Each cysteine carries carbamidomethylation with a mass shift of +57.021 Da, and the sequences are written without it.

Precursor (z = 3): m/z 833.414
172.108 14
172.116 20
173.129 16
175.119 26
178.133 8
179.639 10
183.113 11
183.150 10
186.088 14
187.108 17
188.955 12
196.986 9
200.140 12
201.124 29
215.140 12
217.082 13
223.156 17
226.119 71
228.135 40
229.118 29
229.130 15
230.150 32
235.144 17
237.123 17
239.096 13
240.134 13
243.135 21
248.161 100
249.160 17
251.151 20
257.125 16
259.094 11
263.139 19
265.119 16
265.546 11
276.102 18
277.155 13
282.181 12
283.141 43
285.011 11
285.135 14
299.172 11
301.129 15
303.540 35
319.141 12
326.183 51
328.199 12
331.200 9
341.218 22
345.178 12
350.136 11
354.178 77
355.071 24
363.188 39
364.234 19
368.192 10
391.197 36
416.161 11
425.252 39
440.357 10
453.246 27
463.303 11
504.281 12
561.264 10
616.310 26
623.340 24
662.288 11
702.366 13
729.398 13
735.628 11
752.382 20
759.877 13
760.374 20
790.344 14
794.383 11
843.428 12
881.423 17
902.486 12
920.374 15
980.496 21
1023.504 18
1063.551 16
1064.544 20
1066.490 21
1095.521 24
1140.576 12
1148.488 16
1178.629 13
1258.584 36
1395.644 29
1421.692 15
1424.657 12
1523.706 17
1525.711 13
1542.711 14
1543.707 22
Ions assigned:
internal-GAG	186.088
b3	226.119
internal-GAV	228.135
y2-18	230.150
y2	248.161
internal-GAGA	257.125
b4	283.141
internal-AGAV	299.172
a5	326.183
internal-LNI	341.218
y3-18	345.178
b5	354.178
y3	363.188
internal-YLN	391.197
a6	425.252
b6	453.246
internal-YLNI	504.281
b7	616.310
y5	623.340
b13^2	702.366
b8	729.398
y6	752.382
b14^2	759.877
b14^2 isotope	760.374
y7	881.423
y8	980.496
y16^2	1023.504
y9	1095.521
y10	1258.584
y11	1395.644
y12	1542.711
y12 isotope	1543.707
Peptide: PGAGAVYLNIFHYDVEEFLDTK [0.99]
Mods: none
Chemical formula: C117H168N26O35
Monoisotopic mass: 2497.2165 Da
Matched intensity: 50%
Bond coverage: 16 of 21
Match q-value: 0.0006
Measured neutral mass: 2497.220 Da
Stretches of unproven order: P1-A3, N9-I10, F18-L19, T21-K22

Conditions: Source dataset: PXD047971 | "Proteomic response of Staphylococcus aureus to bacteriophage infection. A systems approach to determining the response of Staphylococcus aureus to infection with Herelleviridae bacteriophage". Source organism: Staphylococcus aureus. The sample: strain: SA191REV (sequence type 239); material: cells; medium: LB. The enzyme used for digestion was trypsin. Data acquired on Q Exactive HF.